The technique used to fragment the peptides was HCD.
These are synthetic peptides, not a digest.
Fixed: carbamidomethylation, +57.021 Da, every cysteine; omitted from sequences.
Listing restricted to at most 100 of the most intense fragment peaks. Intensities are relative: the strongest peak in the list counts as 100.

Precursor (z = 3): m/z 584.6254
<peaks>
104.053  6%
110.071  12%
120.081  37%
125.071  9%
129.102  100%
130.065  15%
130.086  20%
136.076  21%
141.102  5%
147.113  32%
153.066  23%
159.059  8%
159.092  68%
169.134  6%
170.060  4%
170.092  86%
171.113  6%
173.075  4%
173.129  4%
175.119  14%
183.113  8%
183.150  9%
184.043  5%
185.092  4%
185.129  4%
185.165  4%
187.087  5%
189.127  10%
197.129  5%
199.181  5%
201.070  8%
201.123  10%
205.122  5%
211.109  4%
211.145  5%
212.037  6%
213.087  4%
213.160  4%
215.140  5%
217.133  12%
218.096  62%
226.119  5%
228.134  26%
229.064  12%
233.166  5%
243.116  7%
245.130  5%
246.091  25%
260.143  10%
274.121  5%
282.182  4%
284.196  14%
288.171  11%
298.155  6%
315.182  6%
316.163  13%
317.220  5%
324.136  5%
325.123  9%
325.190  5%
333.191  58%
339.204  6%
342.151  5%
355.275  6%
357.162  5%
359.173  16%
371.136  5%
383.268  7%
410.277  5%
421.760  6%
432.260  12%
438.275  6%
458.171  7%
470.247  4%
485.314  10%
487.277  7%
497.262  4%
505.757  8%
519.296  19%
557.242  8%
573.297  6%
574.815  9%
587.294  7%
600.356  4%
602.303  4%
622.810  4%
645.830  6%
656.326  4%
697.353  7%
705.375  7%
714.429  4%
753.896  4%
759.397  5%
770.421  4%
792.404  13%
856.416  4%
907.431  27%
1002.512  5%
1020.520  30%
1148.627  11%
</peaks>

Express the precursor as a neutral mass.
1750.854 Da, where the mass equals 3 times (m/z − 1.00728).

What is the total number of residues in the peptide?
Residues: 14.

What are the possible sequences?
NMINMKIDSWSVWK
Conf.: very strong, 99%
Alternatives: nothing close

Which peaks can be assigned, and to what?
104.053 is Imm-M; 129.102 is y1-H2O; 130.086 is y1-NH3; 147.113 is y1; 159.092 is Imm-W; 218.096 is a2; 229.064 is b2-NH3; 246.091 is b2; 315.182 is y2-H2O; 316.163 is y2-NH3; 333.191 is y2; 342.151 is b3-NH3; 359.173 is b3; 432.260 is y3; 519.296 is y4; 574.815 is y9++; 697.353 is y11++; 705.375 is y5; 753.896 is y12++; 792.404 is y6; 907.431 is y7; 1002.512 is y8-H2O; 1020.520 is y8; 1148.627 is y9

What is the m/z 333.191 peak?
The peak at m/z 333.191 comes from y2, that is, the last 2 residues (WK), charge 1+.

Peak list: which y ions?
y1, y2, y3, y4, y5, y6, y7, y8, y9, y11 and y12.